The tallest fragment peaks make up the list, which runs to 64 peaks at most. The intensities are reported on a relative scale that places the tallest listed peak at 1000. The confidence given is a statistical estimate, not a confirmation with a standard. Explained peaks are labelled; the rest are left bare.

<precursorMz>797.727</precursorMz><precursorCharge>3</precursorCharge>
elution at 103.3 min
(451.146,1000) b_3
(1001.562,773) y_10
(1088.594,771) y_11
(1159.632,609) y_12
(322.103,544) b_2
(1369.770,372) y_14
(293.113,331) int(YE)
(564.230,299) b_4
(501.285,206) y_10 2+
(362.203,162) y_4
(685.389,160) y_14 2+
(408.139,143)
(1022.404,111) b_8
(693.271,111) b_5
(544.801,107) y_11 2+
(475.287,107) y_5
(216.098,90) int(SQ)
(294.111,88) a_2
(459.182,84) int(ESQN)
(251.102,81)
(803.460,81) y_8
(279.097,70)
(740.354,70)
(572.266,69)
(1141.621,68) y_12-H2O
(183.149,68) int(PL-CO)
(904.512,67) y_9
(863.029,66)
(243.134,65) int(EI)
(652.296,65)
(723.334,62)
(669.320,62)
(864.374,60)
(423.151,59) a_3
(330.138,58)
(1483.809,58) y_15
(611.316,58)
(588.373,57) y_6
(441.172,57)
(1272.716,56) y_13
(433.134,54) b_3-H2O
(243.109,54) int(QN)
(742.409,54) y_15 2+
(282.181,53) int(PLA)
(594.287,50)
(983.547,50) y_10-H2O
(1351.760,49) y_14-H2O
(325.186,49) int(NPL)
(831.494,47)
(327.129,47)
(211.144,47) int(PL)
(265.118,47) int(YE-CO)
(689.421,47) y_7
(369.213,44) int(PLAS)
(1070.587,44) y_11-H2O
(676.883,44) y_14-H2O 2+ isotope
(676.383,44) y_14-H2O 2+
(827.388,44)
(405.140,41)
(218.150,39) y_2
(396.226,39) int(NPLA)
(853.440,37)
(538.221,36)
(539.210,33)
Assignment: [Carbamyl]-DYEIESQNPLASPTNTLLGSAK - 0.99
Mods: carbamylation on the N-terminus
Calculated mass: 2390.1601 Da
Matched intensity: 85%
Bonds covered: 17 of 21
Organism: Homo sapiens
Order not fixed by the main ion series: D1-Y2, S6-Q7, G19-S20, A21-K22

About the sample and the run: The biological source of the sample is Homo sapiens. Sample details: strain: U2OS; treatment: hydroxyurea; time: 2 h; extract: His10-SUMO-2 conjugate purification (denaturing). The proteins underwent trypsin digestion. Fragmentation used: HCD.